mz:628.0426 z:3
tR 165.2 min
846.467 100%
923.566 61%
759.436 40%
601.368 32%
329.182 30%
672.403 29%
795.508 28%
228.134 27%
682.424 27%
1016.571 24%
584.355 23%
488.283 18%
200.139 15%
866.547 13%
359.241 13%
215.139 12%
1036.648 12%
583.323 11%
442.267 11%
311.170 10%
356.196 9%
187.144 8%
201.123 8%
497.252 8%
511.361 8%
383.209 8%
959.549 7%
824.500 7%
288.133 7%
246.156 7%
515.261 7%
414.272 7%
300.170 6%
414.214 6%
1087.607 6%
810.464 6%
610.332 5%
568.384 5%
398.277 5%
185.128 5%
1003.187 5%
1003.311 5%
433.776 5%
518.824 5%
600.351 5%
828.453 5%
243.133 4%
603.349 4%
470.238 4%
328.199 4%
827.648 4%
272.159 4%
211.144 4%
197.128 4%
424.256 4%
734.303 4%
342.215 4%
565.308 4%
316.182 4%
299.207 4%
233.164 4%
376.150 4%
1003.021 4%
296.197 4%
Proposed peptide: KAVVIGGGLAGISSALELAR (99%)
Modified residues: none
Elemental formula: C83H148N24O25
Mass error: +0.6 ppm
Intensity explained: 74%
Bond coverage: 16 of 19
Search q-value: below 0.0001
Protein: Carotenoid phi-ring synthase (crtU, Q8KFK3)
Position in protein: 58-77
Neutral mass: 1881.106 Da
Residues whose order the peaks leave open: K1-A2, A19-R20
Marked peaks: 185.128 = int. LA | 200.139 = b2 | 201.123 = int. IS | 215.139 = int. LE-CO | 228.134 = int. IGG | 243.133 = int. LE | 246.156 = y2 | 272.159 = int. SAL | 299.207 = b3 | 329.182 = int. AGIS | 342.215 = y3-NH3 | 359.241 = y3 | 398.277 = b4 | 433.776 = b10(2+) | 488.283 = y4 | 511.361 = b5 | 518.824 = b12(2+) | 568.384 = b6 | 601.368 = y5 | 672.403 = y6 | 682.424 = b8 | 759.436 = y7 | 795.508 = b9 | 810.464 = b18-NH3(2+) | 828.453 = y8-H2O | 846.467 = y8 | 866.547 = b10 | 923.566 = b11 | 959.549 = y9 | 1016.571 = y10 | 1036.648 = b12 | 1087.607 = y11

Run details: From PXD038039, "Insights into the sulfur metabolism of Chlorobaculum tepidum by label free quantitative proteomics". Sample origin: Chlorobaculum tepidum TLS. Protease used: trypsin. Fragmentation | HCD.